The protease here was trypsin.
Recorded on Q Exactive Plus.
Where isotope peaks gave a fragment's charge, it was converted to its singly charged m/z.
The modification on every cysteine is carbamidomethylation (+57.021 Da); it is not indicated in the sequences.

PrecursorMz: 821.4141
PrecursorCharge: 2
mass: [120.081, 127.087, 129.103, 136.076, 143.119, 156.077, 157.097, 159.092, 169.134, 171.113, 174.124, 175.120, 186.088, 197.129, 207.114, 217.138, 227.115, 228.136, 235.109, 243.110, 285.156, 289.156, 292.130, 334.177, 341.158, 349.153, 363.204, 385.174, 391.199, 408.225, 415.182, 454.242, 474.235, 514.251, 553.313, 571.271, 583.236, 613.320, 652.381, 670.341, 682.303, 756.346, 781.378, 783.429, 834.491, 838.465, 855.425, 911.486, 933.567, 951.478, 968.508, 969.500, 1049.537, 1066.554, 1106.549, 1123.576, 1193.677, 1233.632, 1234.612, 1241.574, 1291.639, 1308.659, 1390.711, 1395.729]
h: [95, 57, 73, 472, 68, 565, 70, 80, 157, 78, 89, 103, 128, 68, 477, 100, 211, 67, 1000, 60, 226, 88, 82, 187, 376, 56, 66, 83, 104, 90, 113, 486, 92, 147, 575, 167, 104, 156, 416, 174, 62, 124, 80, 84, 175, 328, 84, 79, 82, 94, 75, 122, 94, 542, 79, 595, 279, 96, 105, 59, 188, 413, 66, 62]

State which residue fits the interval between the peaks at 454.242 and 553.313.
That is a gap of 99.071, so it matches valine (V) (residue mass 99.068).

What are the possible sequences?
1) YAVGQGPMWVVINAH	0.98

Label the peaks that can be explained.
- y(1), 156.077
- y(2), 227.115
- y(3), 341.158
- y(4), 454.242
- y(5), 553.313
- y(6), 652.381
- y(7), 838.465
- y(8), 969.500
- y(9), 1066.554
- y(10), 1123.576
- y(12), 1308.659
- b(2), 235.109
- b(3), 334.177
- b(4), 391.199
- y(9)-NH3, 1049.537
- y(10)-NH3, 1106.549
- y(11)-NH3, 1234.612
- y(12)-NH3, 1291.639
- y(13)-NH3, 1390.711
- a(2), 207.114
- a(4), 363.204
- int(VG-CO), 129.103
- int(AV-CO), 143.119
- int(VG), 157.097
- int(AV), 171.113
- int(GQ), 186.088
- int(IN), 228.136
- int(GQG), 243.110
- int(VGQ), 285.156
- int(PMW), 415.182
- int(PMWV), 514.251
- int(PMWVV), 613.320
- Y immonium, 136.076
- W immonium, 159.092